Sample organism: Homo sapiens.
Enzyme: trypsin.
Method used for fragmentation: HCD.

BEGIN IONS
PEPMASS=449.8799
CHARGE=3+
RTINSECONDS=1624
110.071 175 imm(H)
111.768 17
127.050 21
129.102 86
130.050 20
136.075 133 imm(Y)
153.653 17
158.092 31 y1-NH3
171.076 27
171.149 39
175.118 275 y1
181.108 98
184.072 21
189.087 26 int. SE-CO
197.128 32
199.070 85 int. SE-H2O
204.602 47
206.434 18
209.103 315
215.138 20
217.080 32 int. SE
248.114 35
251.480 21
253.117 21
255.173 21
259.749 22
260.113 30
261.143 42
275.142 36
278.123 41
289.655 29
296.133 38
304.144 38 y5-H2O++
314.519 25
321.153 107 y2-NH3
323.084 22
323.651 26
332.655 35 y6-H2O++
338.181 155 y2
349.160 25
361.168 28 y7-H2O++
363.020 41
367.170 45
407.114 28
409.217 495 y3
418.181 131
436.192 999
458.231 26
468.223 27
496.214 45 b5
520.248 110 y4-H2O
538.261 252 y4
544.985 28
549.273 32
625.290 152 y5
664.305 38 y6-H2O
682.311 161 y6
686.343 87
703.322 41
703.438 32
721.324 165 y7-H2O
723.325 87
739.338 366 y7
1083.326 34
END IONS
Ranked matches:
- (ac)-HASASIGGSEAYR, probability 0.99
Formula: C56H86N18O21; Error: -2.7 ppm; Observed mass: 1346.618 Da